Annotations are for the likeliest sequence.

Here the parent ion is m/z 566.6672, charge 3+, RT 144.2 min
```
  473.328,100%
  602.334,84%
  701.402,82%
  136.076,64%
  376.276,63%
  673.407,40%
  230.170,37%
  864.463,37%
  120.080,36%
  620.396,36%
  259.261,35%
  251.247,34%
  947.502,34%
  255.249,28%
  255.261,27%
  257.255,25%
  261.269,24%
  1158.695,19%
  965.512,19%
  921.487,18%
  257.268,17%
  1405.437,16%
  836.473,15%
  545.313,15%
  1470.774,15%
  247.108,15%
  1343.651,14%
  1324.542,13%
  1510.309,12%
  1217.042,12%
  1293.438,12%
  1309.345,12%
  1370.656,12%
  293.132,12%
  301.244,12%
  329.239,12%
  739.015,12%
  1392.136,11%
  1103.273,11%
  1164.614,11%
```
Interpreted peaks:
- 376.276: y1
- 473.328: y2
- 620.396: y3
- 329.239: b1
- 545.313: b3
- 602.334: b4
- 701.402: b5
- 864.463: b6
- 965.512: b7
- 947.502: b7-H2O
- 301.244: a1
- 673.407: a5
- 836.473: a6
- 120.080: imm(F)
- 136.076: imm(Y)
- 230.170: intact tag
Interpretation: [TMT6plex]-VSEGVYTLFPK[TMT6plex]
Probability: 99%
PTMs: a TMT 6/10/11-plex tag on the N-terminus and a TMT 6/10/11-plex tag on K11 | Matched intensity: 62% | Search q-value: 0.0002 | Protein: Uncharacterized protein (MGAL_10B015329, A0A8B6FEK6) | Location: 125-135 | Taxon: Mytilus galloprovincialis | Observed mass: 1696.980 Da | Order not fixed by the main ion series: S2-E3

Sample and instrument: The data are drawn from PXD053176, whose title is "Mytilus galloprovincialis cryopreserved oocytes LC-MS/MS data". This one is from Mytilus galloprovincialis. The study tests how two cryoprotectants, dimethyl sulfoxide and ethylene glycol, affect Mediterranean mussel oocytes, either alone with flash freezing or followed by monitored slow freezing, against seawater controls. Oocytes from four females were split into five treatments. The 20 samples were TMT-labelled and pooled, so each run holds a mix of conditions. Protease used: trypsin. Instrument of acquisition: LTQ Orbitrap Elite.